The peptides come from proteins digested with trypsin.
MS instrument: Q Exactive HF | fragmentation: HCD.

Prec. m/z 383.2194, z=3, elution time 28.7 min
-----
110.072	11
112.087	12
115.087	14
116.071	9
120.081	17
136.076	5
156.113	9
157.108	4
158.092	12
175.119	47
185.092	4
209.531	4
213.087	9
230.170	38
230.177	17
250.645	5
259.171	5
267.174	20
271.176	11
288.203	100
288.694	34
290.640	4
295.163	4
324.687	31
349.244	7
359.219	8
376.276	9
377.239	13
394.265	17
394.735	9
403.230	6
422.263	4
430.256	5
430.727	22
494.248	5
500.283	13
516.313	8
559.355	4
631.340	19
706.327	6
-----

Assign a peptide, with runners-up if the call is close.
[TMT6plex]-FRDPDLR
P(correct): 99%

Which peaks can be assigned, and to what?
175.12: y1 | 288.20: y2 | 403.23: y3 | 500.28: y4 | 250.65: y4^2 | 377.24: b1 | 267.17: b2^2 | 324.69: b3^2 | 430.73: b5^2 | 157.11: y1-18 | 158.09: y1-17 | 271.18: y2-17 | 516.31: b2-17 | 631.34: b3-17 | 349.24: a1 | 185.09: internal-DP-28 | 213.09: internal-DP | 112.09: immonium R-17 | 120.08: immonium F | 230.17: cleaved tag

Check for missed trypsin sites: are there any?
The sequence shows 1: after R2.

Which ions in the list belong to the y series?
y1, y2, y3 and y4.

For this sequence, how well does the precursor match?
Since the calculated m/z is 383.2189, the error works out to +1.3 ppm.